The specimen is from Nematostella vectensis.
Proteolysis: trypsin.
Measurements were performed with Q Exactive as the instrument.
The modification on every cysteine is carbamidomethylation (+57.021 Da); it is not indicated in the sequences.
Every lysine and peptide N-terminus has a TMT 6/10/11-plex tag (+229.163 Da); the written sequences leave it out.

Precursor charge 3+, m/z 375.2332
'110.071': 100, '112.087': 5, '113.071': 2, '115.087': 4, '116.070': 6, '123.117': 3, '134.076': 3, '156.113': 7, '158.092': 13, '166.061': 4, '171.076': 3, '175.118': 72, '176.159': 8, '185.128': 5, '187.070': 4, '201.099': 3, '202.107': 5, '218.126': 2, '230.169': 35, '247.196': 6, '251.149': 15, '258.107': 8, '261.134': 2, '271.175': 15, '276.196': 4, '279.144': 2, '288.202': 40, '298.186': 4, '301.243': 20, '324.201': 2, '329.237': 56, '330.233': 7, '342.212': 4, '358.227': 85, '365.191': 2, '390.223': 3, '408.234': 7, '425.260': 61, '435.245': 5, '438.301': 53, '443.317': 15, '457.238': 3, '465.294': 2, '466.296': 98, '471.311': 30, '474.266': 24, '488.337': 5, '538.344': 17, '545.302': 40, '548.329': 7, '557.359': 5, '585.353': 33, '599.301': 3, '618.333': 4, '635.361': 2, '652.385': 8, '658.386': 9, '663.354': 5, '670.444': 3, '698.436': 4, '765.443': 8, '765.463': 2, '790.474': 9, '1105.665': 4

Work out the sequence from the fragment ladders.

With a charge of 3+, the precursor at m/z 375.2332 amounts to 1122.678 Da as a neutral molecule.

y series from the C-terminal end, starting value H2O + H+ (19.018):
y1 175.118: +156.100 = R
y2 288.202: +113.084 = L/I
y ion 474.266: +186.064 = a gap (could be W, or A + D, or E + G, in either order)
y ion 545.302: +71.036 = A
y ion 658.386: +113.084 = L/I
Remainder from the last y ion to MH+: 465.30 = a gap (could be H + V, after taking off the terminal +229.16, in either order)

b ions read from the N-terminal end; the starting point is a proton (1.007):
b1 329.237: +328.230 = V with the terminal +229.16
b2 466.296: +137.059 = H
b ion 765.443: +299.147 = a gap (could be L/I + W, in either order)
How far from the last b ion to MH+ minus water? 340.23 = an unassigned stretch

b 765.443 plus y 474.266 differs from the neutral mass plus two protons by 115.02 = D
b 765.443 plus y 288.202 differs from the neutral mass plus two protons by 71.05 = A

The match is the peptide VHLADALR. Its calculated mass is 1122.671 Da. The masses do not tell L from I, so that choice is not read from the ladders.

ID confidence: fairly high
Peaks accounted for: immonium H = 110.07 | immonium R-17 = 112.09 | y1-17 = 158.09 | y1 = 175.12 | internal LA = 185.13 | internal AD = 187.07 | tag ion = 230.17 | internal HL = 251.15 | internal ADA = 258.11 | y2-17 = 271.18 | y2 = 288.20 | a1 = 301.24 | b1 = 329.24 | y3-17 = 342.21 | a2 = 438.30 | y4-17 = 457.24 | b2 = 466.30 | y4 = 474.27 | y5 = 545.30 | y6 = 658.39 | b5 = 765.44